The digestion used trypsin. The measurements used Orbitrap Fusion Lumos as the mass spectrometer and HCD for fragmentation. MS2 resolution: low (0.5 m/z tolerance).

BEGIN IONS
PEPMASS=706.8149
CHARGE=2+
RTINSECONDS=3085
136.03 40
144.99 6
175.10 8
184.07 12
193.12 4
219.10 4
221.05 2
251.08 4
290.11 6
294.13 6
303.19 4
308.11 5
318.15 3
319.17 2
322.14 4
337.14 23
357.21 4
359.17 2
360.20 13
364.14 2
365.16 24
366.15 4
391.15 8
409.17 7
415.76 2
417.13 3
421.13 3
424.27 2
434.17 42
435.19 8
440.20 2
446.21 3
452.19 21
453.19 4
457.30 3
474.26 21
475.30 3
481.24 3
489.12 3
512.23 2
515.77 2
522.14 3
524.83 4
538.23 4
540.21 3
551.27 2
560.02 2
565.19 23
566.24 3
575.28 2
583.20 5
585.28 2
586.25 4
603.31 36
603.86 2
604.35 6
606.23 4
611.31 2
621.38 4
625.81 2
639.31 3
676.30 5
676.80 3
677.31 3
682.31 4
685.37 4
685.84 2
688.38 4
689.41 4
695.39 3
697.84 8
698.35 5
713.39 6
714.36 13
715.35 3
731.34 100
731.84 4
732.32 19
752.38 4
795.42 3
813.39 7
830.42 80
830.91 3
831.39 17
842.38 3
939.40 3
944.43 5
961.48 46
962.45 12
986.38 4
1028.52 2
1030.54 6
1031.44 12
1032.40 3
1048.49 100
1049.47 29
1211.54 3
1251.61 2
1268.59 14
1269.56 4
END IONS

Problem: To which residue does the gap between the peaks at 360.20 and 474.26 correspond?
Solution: Gap 114.06: asparagine (N), residue mass 114.04.

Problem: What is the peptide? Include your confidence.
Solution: TGYNM(ox)VQENGQR [0.99]

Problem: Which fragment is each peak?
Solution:
ion	m/z
immonium Y	136.03
y1	175.10
a3	294.13
y2	303.19
b3	322.14
y3	360.20
y4-NH3	457.30
y4	474.26
y4 isotope	475.30
b5-H2O	565.19
b5	583.20
y5-H2O	585.28
y5-NH3	586.25
y5	603.31
b6	682.31
y6-H2O	713.39
y6-NH3	714.36
y6-NH3 isotope	715.35
y6	731.34
y7-NH3	813.39
y7	830.42
b8	939.40

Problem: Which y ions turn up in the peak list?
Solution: y1, y2, y3, y4, y5, y6 and y7.

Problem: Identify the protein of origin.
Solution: Probable RNA-binding protein 46 (RBM46, Q8TBY0), residues 32 to 43.

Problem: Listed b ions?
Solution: b3, b5, b6 and b8.